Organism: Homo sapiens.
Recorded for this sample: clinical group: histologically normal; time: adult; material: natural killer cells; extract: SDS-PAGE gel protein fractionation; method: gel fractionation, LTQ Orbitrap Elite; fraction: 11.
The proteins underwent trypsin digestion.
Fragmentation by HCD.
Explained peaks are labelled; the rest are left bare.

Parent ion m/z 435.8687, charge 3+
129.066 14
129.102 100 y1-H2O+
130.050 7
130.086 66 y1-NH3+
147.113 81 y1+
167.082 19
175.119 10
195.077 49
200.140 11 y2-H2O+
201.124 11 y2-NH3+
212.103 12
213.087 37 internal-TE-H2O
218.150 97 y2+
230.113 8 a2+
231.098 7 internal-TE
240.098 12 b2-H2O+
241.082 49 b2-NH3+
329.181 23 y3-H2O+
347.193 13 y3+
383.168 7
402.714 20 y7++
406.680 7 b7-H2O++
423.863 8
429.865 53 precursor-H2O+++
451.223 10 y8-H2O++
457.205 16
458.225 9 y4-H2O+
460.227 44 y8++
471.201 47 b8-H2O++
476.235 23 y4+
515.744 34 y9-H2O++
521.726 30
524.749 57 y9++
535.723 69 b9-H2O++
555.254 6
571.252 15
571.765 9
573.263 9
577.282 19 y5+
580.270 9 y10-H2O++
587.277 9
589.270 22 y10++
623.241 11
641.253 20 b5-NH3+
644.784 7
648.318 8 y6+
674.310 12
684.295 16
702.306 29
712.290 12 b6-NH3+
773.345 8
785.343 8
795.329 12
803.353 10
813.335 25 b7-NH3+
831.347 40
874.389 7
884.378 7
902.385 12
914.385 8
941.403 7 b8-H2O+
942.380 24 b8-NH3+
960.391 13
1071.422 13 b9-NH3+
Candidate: QEEDRATEEAK - 99%
Mods: none | Precursor error: -0.1 ppm | Backbone bonds with an ion: 10 of 10 | Protein's organism: Homo sapiens